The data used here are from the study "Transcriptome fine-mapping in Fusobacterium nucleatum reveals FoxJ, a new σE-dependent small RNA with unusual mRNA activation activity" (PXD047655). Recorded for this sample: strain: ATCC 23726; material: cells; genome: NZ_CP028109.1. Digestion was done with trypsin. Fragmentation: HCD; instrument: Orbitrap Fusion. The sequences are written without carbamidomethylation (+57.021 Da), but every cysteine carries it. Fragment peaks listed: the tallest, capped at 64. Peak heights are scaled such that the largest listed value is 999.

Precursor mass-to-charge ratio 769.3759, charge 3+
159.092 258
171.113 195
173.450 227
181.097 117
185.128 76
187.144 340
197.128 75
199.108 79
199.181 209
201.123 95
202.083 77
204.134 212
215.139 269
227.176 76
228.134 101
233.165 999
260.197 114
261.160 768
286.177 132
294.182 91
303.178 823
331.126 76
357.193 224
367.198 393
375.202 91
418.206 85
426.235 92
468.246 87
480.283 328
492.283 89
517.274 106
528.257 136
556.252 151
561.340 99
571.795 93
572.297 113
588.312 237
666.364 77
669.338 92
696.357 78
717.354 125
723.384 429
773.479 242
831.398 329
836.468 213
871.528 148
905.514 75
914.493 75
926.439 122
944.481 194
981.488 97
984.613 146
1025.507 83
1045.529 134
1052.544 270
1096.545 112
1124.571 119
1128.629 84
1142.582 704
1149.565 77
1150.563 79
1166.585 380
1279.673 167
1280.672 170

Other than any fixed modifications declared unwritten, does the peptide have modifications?
No.

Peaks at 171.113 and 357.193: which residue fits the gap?
It works out to 186.080, which fits tryptophan (W) (residue mass 186.079).

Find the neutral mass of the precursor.
Applying (m/z − 1.00728) × 3 yields 2305.106 Da.

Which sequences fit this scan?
{"VAWMEDGYLVPTLNEAVDQR": 0.99}

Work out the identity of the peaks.
159.092 is immonium W, 171.113 is b2, 303.178 is y2, 357.193 is b3, 418.206 is y3, 426.235 is internal PTLN, 517.274 is y4, 571.795 is y10^2, 572.297 is y10^2+i, 588.312 is y5, 717.354 is y6, 831.398 is y7, 944.481 is y8, 1045.529 is y9, 1124.571 is y10-18, 1142.582 is y10

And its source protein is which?
DUF4015 domain-containing protein (HMPREF0397_1175, D5RD90), residues 102 to 121.

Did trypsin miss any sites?
Count: 0.

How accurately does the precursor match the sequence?
With a calculated m/z of 769.3756, the error comes to +0.4 ppm.

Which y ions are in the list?
y2, y3, y4, y5, y6, y7, y8, y9 and y10.